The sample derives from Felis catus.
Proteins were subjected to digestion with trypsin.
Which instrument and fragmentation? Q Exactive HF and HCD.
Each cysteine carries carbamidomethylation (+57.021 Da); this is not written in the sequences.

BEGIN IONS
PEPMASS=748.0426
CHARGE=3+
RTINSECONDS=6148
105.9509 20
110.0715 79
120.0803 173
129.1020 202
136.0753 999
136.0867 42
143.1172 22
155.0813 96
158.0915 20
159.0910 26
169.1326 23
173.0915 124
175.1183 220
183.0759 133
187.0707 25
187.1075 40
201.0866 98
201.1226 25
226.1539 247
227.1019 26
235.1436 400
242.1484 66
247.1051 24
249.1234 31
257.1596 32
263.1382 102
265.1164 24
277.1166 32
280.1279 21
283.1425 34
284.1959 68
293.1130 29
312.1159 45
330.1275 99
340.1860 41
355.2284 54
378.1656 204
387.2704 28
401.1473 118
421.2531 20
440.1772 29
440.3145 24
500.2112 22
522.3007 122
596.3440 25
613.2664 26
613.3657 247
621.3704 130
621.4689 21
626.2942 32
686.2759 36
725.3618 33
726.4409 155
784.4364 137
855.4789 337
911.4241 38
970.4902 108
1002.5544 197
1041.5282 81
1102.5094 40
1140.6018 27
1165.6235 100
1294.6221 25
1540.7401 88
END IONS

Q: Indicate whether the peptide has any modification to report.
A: No, none to report.

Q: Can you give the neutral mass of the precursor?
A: (m/z − 1.00728) × 3 = 2241.106 Da.

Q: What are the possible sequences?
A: YVDVPKPGMDVADAYVTFVR
Probability: 0.99

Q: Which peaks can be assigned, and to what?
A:
175.1183	y1
421.2531	y3
522.3007	y4
621.3704	y5
784.4364	y6
855.4789	y7
970.4902	y8
1041.5282	y9
1140.6018	y10
1540.7401	y14
263.1382	b2
378.1656	b3
1102.5094	b10
911.4241	b17^2
158.0915	y1-NH3
257.1596	y2-NH3
235.1436	a2
155.0813	int PG
187.0707	int AD
201.1226	int VT
226.1539	int PK
249.1234	int TF
401.1473	int PGMD
626.2942	int PKPGMD
120.0803	F immonium
136.0753	Y immonium
Probably mixed in: EAEYFELPELVR (2+), giving b2 201.0866, b3 330.1275, y3 387.2704, y5 613.3657, y8 1002.5544, y9 1165.6235